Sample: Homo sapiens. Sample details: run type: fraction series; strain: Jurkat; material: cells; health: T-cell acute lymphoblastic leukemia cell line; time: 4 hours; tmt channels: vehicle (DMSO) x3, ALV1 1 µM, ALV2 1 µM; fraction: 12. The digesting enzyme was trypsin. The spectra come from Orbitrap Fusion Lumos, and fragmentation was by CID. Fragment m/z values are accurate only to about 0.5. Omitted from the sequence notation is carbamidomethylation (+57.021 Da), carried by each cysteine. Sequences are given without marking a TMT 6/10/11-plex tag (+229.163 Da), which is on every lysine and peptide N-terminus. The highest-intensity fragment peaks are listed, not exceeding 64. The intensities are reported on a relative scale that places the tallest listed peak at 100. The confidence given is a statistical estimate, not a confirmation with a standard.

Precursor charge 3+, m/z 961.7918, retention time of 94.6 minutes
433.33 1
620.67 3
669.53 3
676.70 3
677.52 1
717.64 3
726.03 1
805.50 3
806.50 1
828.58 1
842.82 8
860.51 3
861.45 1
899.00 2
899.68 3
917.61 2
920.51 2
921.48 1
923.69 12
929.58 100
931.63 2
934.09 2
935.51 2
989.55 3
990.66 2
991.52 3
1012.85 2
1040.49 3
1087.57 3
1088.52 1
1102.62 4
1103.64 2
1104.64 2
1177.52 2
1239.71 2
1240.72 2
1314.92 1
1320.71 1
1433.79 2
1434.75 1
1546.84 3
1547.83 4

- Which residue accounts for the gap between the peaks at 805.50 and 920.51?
  Taking the difference yields 115.01, in agreement with aspartate (D), residue mass 115.03.

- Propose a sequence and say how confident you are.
  IACNGDASSSQIIHIS(ph)DENEGK, probability 98%

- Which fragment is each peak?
  433.33 = y2, 620.67 = y9-H3PO4(2+), 717.64 = b12(2+), 805.50 = y5, 806.50 = y5+i, 842.82 = b14(2+), 860.51 = b6, 861.45 = b6+i, 920.51 = y6, 921.48 = y6+i, 929.58 = prec-H3PO4(3+), 931.63 = b7, 989.55 = y7-H3PO4, 990.66 = y7-H3PO4+i, 1102.62 = y8-H3PO4, 1103.64 = y8-H3PO4+i, 1239.71 = y9-H3PO4, 1320.71 = b11, 1433.79 = b12, 1434.75 = b12+i, 1546.84 = b13

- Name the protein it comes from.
  ATPase family AAA domain-containing protein 2 (ATAD2, Q6PL18), residues 1268 to 1289.

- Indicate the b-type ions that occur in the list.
  b6, b7, b11, b12, b13 and b14.

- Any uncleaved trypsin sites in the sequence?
  Count: 0.